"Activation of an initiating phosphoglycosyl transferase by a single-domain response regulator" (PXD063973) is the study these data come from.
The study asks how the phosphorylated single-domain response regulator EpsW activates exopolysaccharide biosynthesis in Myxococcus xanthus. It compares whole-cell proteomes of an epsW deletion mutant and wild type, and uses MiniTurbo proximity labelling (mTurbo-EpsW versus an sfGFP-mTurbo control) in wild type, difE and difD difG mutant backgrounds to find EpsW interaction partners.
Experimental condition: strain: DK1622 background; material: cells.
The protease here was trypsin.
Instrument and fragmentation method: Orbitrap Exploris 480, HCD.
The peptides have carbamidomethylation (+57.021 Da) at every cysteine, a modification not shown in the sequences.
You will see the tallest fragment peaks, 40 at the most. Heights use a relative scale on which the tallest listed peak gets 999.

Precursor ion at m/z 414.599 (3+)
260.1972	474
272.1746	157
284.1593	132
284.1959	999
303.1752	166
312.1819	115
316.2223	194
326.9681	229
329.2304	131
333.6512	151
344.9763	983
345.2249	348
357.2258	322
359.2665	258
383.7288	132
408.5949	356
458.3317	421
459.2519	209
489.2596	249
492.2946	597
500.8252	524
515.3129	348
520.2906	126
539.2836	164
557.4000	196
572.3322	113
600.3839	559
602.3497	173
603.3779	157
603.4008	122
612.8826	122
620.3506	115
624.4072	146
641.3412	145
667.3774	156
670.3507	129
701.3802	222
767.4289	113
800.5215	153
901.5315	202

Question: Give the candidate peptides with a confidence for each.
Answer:
#1 QLSLDKVVVLK (confidence 0.99)

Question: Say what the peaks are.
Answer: 260.1972 (y2) | 359.2665 (y3) | 458.3317 (y4) | 557.4000 (y5) | 800.5215 (y7) | 500.8252 (y9++) | 539.2836 (b5-H2O) | 667.3774 (b6-H2O) | 767.4289 (b7-NH3) | 383.7288 (b7-H2O++) | 408.5949 (parent-H2O+++)
Probably mixed in: TLKPLAQFGLR, charge 3, m/z 415.26; its peaks: 345.2249 (y3) | 492.2946 (y4) | 620.3506 (y5) | 624.4072 (b6)